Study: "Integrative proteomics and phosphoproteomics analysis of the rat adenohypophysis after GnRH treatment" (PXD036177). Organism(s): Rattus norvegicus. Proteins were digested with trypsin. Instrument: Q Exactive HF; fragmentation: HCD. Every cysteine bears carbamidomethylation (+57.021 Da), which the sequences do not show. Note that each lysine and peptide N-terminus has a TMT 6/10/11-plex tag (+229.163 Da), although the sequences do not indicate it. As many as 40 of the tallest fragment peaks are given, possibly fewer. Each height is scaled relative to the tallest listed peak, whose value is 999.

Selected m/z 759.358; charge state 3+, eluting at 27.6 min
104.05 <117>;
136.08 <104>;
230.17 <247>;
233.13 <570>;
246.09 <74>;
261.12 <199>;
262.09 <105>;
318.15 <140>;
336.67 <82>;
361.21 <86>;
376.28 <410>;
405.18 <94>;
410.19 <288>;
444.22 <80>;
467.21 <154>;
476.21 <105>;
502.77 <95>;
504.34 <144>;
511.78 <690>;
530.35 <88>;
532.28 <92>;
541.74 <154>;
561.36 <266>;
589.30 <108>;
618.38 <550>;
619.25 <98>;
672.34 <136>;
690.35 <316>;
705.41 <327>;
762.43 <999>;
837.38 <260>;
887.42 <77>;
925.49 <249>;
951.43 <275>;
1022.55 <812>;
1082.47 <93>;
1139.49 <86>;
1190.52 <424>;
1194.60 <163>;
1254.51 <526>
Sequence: MGGGGTM[Oxidation]NMGDPYGSGGQK, probability 99%
Formula: C87[13C]8H152N24[15N]2O32S3
Share of listed intensity explained: 89%
Bond coverage: 16 of 18
Measured neutral mass: 2275.052 Da
Order taken from the database: none
Annotated peaks: [(104.05, "imm. M"), (136.08, "imm. Y"), (230.17, "tag ion"), (233.13, "int PY-CO"), (246.09, "int NM"), (261.12, "int PY"), (262.09, "int M[Oxidation]N"), (318.15, "int PYG"), (361.21, "b1"), (376.28, "y1"), (405.18, "int PYGS"), (502.77, "y8-H2O++"), (504.34, "y2"), (511.78, "y8++"), (532.28, "b4"), (561.36, "y3"), (589.30, "b5"), (618.38, "y4"), (672.34, "b6-H2O"), (690.35, "b6"), (705.41, "y5"), (762.43, "y6"), (837.38, "b7"), (887.42, "b8-CH4SO"), (925.49, "y7"), (951.43, "b8"), (1022.55, "y8"), (1082.47, "b9"), (1139.49, "b10"), (1190.52, "b11-CH4SO"), (1194.60, "y10"), (1254.51, "b11")]